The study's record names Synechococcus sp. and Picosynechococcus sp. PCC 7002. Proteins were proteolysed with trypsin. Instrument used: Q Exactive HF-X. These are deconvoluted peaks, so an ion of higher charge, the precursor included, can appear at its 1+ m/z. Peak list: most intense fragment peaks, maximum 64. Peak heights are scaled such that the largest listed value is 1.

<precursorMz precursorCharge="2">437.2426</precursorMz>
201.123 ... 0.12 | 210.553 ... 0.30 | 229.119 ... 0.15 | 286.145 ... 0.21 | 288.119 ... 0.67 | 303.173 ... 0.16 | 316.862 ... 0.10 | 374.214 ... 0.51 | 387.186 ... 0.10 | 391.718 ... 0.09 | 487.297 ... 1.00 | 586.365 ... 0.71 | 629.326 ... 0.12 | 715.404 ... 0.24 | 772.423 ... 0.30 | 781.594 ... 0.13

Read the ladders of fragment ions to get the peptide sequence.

The precursor sits at m/z 437.2426 with charge 2+, so the neutral mass is 872.471 Da.

y series | from C-terminus | start H2O + H+ (19.018):
y2 303.173: +284.155 = a gap that could be Q + R
y3 374.214: +71.041 = A
y4 487.297: +113.083 = L/I
y5 586.365: +99.068 = V
y6 715.404: +129.039 = E
y7 772.423: +57.019 = G
Subtract the last y ion from the whole peptide (MH+): 101.05 = T

b fragments, read from the N-terminus, starting with one proton (1.007):
b? 288.119: +287.112 = a gap that could be T + W
b? 387.186: +99.067 = V

Result: TGEVLA<284.155>, incomplete where a mass is shown. Mass does not tell L from I, so L stands for either.

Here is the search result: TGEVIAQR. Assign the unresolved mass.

Gap 284.155 -> QR (284.160)
The peptide's calculated mass is 872.472 Da.

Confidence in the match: very strong, 99%
Assignments: 303.17 = y2 | 374.21 = y3 | 487.30 = y4 | 586.37 = y5 | 715.40 = y6 | 772.42 = y7 | 288.12 = b3 | 387.19 = b4 | 286.15 = y2-NH3 | 201.12 = internal EV-CO | 229.12 = internal EV